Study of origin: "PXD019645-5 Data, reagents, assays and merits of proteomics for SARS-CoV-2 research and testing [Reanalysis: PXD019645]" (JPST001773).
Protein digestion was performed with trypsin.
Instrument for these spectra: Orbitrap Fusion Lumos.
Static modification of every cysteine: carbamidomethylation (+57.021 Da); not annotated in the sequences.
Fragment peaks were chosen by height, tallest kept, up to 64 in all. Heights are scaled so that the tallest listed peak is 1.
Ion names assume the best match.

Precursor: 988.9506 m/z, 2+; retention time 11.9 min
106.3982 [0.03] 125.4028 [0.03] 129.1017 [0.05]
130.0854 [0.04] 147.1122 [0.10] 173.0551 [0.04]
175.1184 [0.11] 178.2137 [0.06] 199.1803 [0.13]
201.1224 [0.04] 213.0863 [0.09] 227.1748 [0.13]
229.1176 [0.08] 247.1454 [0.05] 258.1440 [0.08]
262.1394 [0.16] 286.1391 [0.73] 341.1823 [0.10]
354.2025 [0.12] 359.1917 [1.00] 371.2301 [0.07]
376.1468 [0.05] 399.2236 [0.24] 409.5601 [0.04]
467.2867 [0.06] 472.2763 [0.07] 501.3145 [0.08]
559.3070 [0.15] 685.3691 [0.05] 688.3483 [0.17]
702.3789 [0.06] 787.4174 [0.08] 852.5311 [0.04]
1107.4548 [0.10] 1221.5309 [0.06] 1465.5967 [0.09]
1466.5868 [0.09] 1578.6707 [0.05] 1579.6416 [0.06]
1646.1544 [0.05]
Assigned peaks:
| m/z | ion |
|---|---|
| 147.1122 | y1 |
| 262.1394 | y2 |
| 359.1917 | y3 |
| 472.2763 | y4 |
| 559.3070 | y5 |
| 688.3483 | y6 |
| 787.4174 | y7 |
| 1221.5309 | y10 |
| 1465.5967 | y12 |
| 1578.6707 | y13 |
| 173.0551 | b2 |
| 286.1391 | b3 |
| 399.2236 | b4 |
| 129.1017 | y1-H2O |
| 130.0854 | y1-NH3 |
| 341.1823 | y3-H2O |
| 258.1440 | a3 |
| 371.2301 | a4 |
| 199.1803 | internal IL-CO |
| 201.1224 | internal SL |
| 213.0863 | internal PD |
| 227.1748 | internal IL |
| 229.1176 | internal DI |
Likeliest peptide: GDILLDENCCVESLPDK (confident)
Error: -0.0 ppm | Share of listed intensity explained: 78% | Bond coverage: 12 of 16 | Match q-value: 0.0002 | Residues whose order the peaks leave open: G1-D2, D6-E7, N8-C10